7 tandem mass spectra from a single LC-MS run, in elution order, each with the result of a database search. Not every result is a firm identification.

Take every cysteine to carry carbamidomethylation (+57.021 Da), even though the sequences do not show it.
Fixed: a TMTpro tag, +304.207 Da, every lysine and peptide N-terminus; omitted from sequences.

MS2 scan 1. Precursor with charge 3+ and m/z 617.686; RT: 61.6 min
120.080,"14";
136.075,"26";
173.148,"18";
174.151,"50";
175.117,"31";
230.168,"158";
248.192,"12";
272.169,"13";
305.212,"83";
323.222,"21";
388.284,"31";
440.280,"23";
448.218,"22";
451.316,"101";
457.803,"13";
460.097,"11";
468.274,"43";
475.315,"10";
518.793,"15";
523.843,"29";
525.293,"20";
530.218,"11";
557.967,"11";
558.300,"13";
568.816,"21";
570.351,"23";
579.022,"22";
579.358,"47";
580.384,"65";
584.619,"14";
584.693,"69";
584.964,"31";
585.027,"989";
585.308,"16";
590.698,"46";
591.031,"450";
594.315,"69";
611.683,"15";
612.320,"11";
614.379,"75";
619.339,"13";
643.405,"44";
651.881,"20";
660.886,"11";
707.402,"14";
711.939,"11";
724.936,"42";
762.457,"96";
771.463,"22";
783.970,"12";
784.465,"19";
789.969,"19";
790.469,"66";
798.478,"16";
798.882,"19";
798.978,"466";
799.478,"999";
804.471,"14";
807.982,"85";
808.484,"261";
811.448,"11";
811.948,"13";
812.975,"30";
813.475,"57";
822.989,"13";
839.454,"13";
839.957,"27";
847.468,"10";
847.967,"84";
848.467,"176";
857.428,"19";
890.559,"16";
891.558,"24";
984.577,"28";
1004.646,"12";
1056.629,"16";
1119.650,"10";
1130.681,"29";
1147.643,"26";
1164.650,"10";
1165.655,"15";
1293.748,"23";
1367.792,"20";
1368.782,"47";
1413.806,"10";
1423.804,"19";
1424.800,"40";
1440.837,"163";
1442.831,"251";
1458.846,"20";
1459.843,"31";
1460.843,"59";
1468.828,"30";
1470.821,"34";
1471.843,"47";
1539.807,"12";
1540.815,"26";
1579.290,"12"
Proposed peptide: YGS[Phospho]LKYK
Confidence in the match: 99%
Intensity explained: 26%
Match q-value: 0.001
Ions assigned: imm(Y) at 136.08, cleaved tag at 305.21, a1 at 440.28, y1 at 451.32, b1 at 468.27, y3(2+) at 523.84, b2 at 525.29, b5-H3PO4(2+) at 570.35, y4(2+) at 580.38, parent-H3PO4(3+) at 585.03, b3-H3PO4 at 594.32, parent-H2O(3+) at 611.68, y2 at 614.38, b5(2+) at 619.34, y6-H3PO4(2+) at 643.41, b6-H3PO4(2+) at 651.88, b4-H3PO4 at 707.40

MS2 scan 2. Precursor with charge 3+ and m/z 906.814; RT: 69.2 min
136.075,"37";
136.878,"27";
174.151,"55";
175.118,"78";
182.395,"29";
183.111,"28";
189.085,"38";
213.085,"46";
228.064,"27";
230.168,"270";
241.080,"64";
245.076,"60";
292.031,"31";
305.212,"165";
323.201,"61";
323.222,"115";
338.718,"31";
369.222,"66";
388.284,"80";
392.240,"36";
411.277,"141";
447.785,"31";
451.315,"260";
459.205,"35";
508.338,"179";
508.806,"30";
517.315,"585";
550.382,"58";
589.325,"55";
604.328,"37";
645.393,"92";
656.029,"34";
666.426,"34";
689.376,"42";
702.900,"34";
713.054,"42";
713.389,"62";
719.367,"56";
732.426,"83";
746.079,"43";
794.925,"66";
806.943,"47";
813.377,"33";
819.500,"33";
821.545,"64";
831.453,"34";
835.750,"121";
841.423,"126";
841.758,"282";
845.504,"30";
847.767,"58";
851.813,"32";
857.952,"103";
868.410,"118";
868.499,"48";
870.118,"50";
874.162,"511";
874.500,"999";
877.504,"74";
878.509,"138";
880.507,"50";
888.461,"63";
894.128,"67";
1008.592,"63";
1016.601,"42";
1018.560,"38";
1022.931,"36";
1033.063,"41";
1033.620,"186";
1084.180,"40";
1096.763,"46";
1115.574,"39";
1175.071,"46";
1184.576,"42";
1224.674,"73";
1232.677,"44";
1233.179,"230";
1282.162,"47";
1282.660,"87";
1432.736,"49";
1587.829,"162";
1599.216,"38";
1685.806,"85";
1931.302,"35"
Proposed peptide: SKS[Phospho]DSYTLDPDTLRK
Confidence in the match: 80%
Competing matches: S[Phospho]KSDSYTLDPDTLRK (5%)
Too few site-determining ions to place the modification firmly.
Ions assigned, taking the likeliest candidate: imm(Y) at 136.08, cleaved tag at 305.21, b1 at 392.24, y4(2+) at 411.28, y1 at 451.32, y6-NH3(2+) at 508.81, y6(2+) at 517.32, y11(2+) at 806.94, y4 at 821.55, parent-H3PO4(3+) at 874.16, parent-H3PO4(3+)+i at 874.50, b4-H3PO4 at 1008.59, y6-NH3 at 1016.60, y6 at 1033.62, b9-H3PO4 at 1587.83, b9 at 1685.81

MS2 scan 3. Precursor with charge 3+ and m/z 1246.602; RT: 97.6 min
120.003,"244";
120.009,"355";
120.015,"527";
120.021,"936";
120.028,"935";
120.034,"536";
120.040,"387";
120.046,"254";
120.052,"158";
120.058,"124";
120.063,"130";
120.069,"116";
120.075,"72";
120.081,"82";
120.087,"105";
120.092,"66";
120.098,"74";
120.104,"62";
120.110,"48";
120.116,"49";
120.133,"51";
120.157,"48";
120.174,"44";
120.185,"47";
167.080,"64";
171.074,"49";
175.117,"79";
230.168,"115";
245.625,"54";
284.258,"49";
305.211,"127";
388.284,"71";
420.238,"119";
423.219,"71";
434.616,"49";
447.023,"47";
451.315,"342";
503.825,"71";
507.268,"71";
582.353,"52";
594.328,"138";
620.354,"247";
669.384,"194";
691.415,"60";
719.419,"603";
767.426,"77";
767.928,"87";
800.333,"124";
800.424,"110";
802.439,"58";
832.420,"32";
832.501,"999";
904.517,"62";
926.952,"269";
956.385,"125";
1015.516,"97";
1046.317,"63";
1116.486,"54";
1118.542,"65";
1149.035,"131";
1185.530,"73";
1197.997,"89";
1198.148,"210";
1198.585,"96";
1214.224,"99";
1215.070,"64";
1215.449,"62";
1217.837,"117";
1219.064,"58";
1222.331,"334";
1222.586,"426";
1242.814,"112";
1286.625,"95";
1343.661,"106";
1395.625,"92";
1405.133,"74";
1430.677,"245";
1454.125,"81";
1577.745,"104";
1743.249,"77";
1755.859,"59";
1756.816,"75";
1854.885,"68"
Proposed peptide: DSLVLPPTQSSSDSS[Phospho]PPEVSGPSSSQMSMK
Confidence in the match: 30%
Competing matches: DSLVLPPTQS[Phospho]SSDSSPPEVSGPSSSQMSMK (15%); DSLVLPPT[Phospho]QSSSDSSPPEVSGPSSSQMSMK (15%); DSLVLPPTQSS[Phospho]SDSSPPEVSGPSSSQMSMK (10%)
Too few site-determining ions to place the modification firmly.
Ions assigned, taking the likeliest candidate: cleaved tag at 305.21, b1 at 420.24, int. PPEV at 423.22, y1 at 451.32, b2 at 507.27, y2 at 582.35, b3 at 620.35, y3 at 669.38, b4 at 719.42, y4 at 800.42, b5 at 832.50, y15(2+) at 926.95, y6 at 1015.52, y9 at 1286.63, y10 at 1343.66, y11 at 1430.68, y14 at 1755.86

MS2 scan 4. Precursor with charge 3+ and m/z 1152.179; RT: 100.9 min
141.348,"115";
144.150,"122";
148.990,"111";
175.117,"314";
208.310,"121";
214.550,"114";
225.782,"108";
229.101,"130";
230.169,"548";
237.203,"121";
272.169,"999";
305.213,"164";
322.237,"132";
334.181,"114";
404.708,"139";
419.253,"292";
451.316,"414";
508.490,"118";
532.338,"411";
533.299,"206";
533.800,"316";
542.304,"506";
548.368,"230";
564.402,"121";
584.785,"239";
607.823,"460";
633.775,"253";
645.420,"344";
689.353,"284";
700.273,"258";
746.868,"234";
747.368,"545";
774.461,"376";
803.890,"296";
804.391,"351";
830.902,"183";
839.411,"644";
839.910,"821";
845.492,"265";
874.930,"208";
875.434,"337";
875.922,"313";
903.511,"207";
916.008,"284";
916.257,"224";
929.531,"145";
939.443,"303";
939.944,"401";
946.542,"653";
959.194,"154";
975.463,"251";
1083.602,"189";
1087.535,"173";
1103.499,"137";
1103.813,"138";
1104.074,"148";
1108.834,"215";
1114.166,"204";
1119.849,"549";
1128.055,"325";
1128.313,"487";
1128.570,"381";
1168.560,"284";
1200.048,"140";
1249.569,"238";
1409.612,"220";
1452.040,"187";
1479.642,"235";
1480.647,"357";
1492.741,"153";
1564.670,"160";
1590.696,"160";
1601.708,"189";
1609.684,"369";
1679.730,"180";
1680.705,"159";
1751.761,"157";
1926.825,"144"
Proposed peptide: NIIEATHMYDNAAEACSTTEEVFNS[Phospho]PR
Confidence in the match: 95%
Intensity explained: 49%
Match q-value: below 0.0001
Ions assigned: y1 at 175.12, y2 at 272.17, cleaved tag at 305.21, b1 at 419.25, b2 at 532.34, b7-H2O(2+) at 533.30, b7(2+) at 542.30, b8(2+) at 607.82, b3 at 645.42, b9(2+) at 689.35, y5 at 700.27, b10(2+) at 746.87, b4 at 774.46, b11(2+) at 803.89, b11(2+)+i at 804.39, b12-NH3(2+) at 830.90, b12(2+) at 839.41, b12(2+)+i at 839.91, b5 at 845.49, b13(2+) at 874.93, b13(2+)+i at 875.43, b14(2+) at 939.44, b14(2+)+i at 939.94, b6 at 946.54, b7 at 1083.60, y13-H3PO4 at 1479.64, y13-H3PO4+i at 1480.65, b10 at 1492.74, y15-H3PO4 at 1679.73

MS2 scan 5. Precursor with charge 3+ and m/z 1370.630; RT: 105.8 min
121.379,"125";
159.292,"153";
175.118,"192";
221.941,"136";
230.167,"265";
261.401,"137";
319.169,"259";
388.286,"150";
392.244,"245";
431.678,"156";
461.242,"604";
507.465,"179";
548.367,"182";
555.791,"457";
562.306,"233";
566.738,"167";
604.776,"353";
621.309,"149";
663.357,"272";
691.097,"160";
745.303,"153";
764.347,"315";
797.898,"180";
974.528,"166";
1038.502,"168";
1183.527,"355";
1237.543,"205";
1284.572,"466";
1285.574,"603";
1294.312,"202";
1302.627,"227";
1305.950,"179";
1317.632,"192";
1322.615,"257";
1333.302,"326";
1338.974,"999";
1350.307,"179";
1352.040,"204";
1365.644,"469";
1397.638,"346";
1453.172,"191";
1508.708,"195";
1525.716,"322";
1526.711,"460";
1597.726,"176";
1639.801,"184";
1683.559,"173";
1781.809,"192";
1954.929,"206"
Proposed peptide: STST[Phospho]PNVHMVSTTAPM[Oxidation]DSNLIQLTGQSFSTDAAGSR
Confidence in the match: 40%
Competing matches: STS[Phospho]TPNVHMVSTTAPM[Oxidation]DSNLIQLTGQSFSTDAAGSR (35%); ST[Phospho]STPNVHMVSTTAPM[Oxidation]DSNLIQLTGQSFSTDAAGSR (5%)
Too few site-determining ions to place the modification firmly.
Ions assigned, taking the likeliest candidate: y1 at 175.12, y3 at 319.17, b1 at 392.24, y5 at 461.24, b8-H3PO4(2+) at 555.79, b3-H2O at 562.31, b8(2+) at 604.78, b9-H3PO4(2+) at 621.31, b4-H3PO4 at 663.36, y8 at 764.35, y12 at 1183.53, y13 at 1284.57, y13+i at 1285.57, y14 at 1397.64, b14-NH3 at 1781.81

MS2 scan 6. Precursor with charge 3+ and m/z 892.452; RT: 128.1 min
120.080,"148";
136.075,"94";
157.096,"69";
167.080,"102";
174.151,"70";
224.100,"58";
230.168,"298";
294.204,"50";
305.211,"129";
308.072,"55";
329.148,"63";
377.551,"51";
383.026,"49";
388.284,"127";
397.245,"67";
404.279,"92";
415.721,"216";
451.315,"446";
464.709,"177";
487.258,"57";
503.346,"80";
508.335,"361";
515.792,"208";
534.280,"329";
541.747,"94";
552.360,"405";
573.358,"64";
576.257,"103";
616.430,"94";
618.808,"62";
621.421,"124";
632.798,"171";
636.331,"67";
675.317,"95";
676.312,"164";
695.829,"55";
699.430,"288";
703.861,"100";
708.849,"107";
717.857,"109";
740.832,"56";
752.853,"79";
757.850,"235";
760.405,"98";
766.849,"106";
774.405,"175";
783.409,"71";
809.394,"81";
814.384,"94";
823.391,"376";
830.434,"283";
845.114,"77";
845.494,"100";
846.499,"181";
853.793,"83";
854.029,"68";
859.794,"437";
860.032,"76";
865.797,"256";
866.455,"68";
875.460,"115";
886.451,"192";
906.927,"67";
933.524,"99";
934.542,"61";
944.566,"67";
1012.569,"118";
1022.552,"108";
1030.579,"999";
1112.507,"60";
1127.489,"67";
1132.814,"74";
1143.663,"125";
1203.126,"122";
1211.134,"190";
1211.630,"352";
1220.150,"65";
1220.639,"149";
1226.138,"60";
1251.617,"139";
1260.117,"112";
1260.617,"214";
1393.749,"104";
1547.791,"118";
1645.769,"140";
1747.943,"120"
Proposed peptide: NDARS[Phospho]PGSISYLPSFFTK
Confidence in the match: 99%
Intensity explained: 58%
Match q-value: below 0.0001
Ions assigned: imm(F) at 120.08, imm(Y) at 136.08, cleaved tag at 305.21, b5-H3PO4(2+) at 415.72, y1 at 451.32, b5(2+) at 464.71, y6(2+) at 515.79, b2 at 534.28, b7(2+) at 541.75, y2 at 552.36, b8-H2O(2+) at 576.26, b9-H2O(2+) at 632.80, b10-H3PO4(2+) at 636.33, b10-H2O(2+) at 676.31, y3 at 699.43, b11-H3PO4(2+) at 717.86, b11-H2O(2+) at 757.85, b11(2+) at 766.85, b12-H3PO4(2+) at 774.41, b12-H2O(2+) at 814.38, b12(2+) at 823.39, b5-H3PO4 at 830.43, y4 at 846.50, parent-H3PO4(3+) at 859.79, parent-H2O(3+) at 886.45, b14-NH3(2+) at 906.93, y5 at 933.52, y6-H2O at 1012.57, y16-H3PO4(2+) at 1022.55, y6 at 1030.58, y7 at 1143.66, y9 at 1393.75, b12-H3PO4 at 1547.79, b12 at 1645.77, y13 at 1747.94

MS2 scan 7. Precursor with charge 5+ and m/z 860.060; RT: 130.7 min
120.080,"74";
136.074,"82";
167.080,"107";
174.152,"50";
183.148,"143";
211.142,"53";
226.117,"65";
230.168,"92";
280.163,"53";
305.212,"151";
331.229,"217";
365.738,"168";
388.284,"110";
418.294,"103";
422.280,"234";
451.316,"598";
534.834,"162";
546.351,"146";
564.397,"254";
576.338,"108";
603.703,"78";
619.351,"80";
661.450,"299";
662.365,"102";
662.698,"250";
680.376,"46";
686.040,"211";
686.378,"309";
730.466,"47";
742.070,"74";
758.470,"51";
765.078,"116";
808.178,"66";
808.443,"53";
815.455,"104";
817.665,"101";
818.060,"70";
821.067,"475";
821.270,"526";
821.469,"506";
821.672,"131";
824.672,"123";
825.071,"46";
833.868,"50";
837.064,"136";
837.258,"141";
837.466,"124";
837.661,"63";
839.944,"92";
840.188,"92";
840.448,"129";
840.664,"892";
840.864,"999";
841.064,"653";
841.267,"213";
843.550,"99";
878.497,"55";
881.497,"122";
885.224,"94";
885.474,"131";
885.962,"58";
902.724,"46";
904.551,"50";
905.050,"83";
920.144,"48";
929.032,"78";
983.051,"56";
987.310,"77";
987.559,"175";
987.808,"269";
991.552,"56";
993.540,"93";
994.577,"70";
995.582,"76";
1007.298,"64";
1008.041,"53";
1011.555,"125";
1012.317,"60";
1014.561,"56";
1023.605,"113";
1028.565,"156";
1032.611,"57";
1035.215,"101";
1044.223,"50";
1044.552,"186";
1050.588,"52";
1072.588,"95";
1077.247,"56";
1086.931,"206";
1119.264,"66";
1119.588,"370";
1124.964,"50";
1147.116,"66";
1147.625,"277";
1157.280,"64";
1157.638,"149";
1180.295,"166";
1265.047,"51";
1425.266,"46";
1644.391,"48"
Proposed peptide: IQFTSLYHKEEAPAS[Phospho]PLRPLYPQIS[Phospho]PLK
Confidence in the match: 99%
Intensity explained: 29%
Ions assigned: imm(F) at 120.08, imm(Y) at 136.07, cleaved tag at 305.21, y3(2+) at 331.23, y4-H3PO4(2+) at 365.74, b1 at 418.29, y5-H3PO4(2+) at 422.28, y1 at 451.32, y7-H3PO4(2+) at 534.83, b2 at 546.35, y2 at 564.40, b9(3+) at 576.34, b10(3+) at 619.35, y3 at 661.45, b11(3+) at 662.37, b12(3+) at 686.04, b12(3+)+i at 686.38, y4-H3PO4 at 730.47, b14(3+) at 742.07, y5-H3PO4 at 843.55, b5 at 881.50, y13-H3PO4(2+) at 904.55, y13-H3PO4(2+)+i at 905.05, b6 at 994.58, b6+i at 995.58, b12(2+) at 1028.57, b21(3+) at 1044.22, b23(3+) at 1119.26, b15-H3PO4(2+) at 1147.12, b7 at 1157.64

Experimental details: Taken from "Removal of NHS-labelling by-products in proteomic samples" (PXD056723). Species in the dataset: Homo sapiens and Bos taurus. Sample conditions: strain: Expi293; material: cell line tryptic peptides; treatment: pooled quench conditions; extract: phosphopeptide enriched (Zr IMAC); pooled channels: Tris, hydroxylamine, methylamine quench. Protein cleavage by trypsin. MS2 spectra: HCD, acquired on Orbitrap Ascend.